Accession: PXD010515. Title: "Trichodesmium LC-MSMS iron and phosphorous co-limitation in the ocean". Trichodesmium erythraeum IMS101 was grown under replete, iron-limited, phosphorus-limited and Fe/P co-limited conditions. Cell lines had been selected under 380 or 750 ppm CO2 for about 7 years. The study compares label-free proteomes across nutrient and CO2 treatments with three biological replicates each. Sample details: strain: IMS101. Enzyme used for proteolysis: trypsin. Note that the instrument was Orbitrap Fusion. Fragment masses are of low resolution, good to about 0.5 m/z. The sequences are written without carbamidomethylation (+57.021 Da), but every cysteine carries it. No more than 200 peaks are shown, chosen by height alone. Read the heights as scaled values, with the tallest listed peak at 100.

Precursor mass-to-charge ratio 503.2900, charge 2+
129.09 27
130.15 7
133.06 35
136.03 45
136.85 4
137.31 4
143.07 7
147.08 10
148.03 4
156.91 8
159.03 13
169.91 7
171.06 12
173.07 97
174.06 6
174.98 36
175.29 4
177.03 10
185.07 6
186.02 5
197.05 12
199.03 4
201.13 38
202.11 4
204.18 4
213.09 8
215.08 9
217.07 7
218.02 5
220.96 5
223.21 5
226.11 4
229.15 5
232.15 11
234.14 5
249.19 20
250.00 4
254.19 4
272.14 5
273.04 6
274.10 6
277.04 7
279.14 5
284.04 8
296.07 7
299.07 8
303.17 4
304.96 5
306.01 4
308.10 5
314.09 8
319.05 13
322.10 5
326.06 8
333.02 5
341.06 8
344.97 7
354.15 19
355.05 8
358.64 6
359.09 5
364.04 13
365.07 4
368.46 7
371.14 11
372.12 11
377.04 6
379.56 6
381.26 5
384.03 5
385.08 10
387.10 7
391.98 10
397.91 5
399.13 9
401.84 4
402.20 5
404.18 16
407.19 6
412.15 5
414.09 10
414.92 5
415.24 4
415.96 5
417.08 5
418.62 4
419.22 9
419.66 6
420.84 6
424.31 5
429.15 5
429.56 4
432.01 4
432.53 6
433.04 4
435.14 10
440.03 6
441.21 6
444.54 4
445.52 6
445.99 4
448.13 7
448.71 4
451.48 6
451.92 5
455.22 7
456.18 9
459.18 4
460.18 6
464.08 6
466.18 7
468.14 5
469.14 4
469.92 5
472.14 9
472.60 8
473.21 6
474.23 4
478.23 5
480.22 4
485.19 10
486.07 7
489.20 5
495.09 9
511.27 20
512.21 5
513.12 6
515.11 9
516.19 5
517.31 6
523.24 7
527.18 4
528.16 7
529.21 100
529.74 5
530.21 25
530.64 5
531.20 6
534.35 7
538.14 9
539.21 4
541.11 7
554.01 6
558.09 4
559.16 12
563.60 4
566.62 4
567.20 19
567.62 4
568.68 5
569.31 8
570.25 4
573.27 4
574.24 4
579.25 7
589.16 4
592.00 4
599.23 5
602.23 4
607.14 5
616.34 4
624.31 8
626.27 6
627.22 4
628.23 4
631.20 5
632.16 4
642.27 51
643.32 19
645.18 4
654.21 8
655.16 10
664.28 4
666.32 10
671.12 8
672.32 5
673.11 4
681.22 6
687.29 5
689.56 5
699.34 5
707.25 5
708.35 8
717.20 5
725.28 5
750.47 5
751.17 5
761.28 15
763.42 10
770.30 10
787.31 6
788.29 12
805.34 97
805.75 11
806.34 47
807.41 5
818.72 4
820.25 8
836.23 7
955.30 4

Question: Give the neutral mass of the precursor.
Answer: The calculation (m/z − 1.00728) × 2 returns 1004.565 Da.

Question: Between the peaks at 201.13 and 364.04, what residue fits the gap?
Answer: Delta = 162.91; match: tyrosine (Y) (residue mass 163.06).

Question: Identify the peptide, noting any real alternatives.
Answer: TVYLGTPVR (secure, 99%)

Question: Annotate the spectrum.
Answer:
174.98 → y1
274.10 → y2
371.14 → y3
472.14 → y4
529.21 → y5
642.27 → y6
805.34 → y7
201.13 → b2
364.04 → b3
156.91 → y1-H2O
354.15 → y3-NH3
624.31 → y6-H2O
788.29 → y7-NH3
459.18 → b4-H2O
173.07 → a2
136.03 → imm(Y)
365.07 → b3 13C
643.32 → y6 13C

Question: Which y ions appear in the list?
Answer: y1, y2, y3, y4, y5, y6 and y7.

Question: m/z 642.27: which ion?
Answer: mz=642.27; ion=y6; description=the last 6 residues (LGTPVR), charge 1+